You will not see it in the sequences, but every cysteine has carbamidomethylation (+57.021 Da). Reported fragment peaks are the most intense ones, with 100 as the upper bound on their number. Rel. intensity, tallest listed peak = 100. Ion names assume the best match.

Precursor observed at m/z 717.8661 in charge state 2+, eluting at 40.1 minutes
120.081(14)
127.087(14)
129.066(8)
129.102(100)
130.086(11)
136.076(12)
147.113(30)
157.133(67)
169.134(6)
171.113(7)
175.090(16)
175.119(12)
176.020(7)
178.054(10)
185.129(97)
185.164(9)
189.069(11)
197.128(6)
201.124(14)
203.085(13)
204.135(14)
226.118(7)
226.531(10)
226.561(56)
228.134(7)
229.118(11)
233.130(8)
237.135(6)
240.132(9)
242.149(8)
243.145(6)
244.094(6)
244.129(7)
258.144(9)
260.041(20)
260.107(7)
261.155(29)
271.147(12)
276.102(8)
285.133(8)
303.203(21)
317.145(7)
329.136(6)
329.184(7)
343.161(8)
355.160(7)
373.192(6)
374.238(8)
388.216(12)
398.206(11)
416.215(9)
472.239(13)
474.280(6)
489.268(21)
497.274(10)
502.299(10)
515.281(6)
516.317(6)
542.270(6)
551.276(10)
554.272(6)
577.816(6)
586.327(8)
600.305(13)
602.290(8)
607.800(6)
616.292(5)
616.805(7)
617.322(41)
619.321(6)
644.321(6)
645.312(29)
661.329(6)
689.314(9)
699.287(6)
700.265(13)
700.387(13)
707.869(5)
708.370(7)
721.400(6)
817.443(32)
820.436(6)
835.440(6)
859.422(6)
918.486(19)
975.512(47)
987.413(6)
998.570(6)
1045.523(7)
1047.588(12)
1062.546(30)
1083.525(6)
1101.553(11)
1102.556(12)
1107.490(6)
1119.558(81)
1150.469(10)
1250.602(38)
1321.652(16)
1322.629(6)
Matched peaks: 129.102 = y1-H2O+ | 185.129 = b2+ | 1119.558 = y11+ | 157.133 = a2+ | 975.512 = y9+ | 617.322 = y5+ | 1250.602 = y12+ | 817.443 = y7+ | 1062.546 = y10+ | 147.113 = y1+ | 261.155 = y2+ | 489.268 = y4+ | 918.486 = y8+ | 175.090 = int. AM-CO | 1321.652 = y13+ | 201.124 = int. TV | 472.239 = y4-NH3+ | 203.085 = int. AM | 600.305 = y5-NH3+ | 1102.556 = y11-NH3+ | 130.086 = y1-NH3+ | 1101.553 = y11-H2O+ | 229.118 = int. DI | 189.069 = int. MG | 551.276 = y11-H2O++ | 343.161 = int. VQD | 374.238 = y3+ | 276.102 = int. MGS | 244.129 = y2-NH3+ | 329.184 = int. TVQ | 260.107 = int. AMG | 616.805 = y12-H2O++ | 228.134 = int. VQ | 1045.523 = y10-NH3+ | 661.329 = y13++ | 243.145 = y2-H2O+ | 244.094 = int. QD | 373.192 = b4+
Proposed sequence: IAMGSGTTVQDINK
Confidence: 0.99
Modifications: none
Explained intensity: 59%
Cleavages seen: 12 of 13
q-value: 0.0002
Order not shown by the fragments: T8-V9

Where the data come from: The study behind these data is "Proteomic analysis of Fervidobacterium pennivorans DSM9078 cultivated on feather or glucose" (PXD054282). The biological source of the sample is Fervidobacterium pennivorans DSM 9078. Sample details: strain: DSM 9078; genome: CP003260. The proteins were cleaved with trypsin. Data acquired on Orbitrap Exploris 480.